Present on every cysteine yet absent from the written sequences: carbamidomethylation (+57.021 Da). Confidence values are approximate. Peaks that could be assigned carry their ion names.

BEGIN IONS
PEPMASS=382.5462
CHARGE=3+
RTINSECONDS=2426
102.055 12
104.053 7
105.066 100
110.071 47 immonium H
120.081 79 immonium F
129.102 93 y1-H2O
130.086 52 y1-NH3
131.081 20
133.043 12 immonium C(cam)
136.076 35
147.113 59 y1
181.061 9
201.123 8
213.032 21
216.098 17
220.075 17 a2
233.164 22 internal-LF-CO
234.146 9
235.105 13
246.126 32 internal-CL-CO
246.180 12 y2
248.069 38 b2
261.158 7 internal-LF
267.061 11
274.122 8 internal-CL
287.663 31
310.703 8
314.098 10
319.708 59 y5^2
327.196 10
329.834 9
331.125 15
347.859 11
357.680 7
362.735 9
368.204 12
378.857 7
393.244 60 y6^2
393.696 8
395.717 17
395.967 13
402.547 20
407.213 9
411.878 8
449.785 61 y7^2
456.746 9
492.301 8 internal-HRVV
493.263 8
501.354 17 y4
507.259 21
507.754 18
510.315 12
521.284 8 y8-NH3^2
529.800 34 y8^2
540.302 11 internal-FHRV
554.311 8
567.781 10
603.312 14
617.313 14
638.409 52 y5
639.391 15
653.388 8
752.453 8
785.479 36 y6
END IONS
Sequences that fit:
- SCLFHRVVK: 0.99
PTMs: only the fixed ones | Precursor mass error: -0.7 ppm | Bond coverage: 7 of 8 | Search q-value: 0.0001 | Protein match: Peptidyl-prolyl cis-trans isomerase G (PPIG, Q13427) | Residues: 62-70 | Organism: Homo sapiens | Precursor neutral mass: 1144.617 Da | Order not fixed by the main ion series: R6-V7

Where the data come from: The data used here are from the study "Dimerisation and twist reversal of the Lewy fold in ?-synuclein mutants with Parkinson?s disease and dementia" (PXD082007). Sample origin: Homo sapiens. Recorded for this sample: material: brain; extract: sarkosyl-insoluble fraction; method: label-free LC-MS/MS, Q Exactive Plus. The digesting enzyme was trypsin. Tandem mass spectra were obtained by HCD.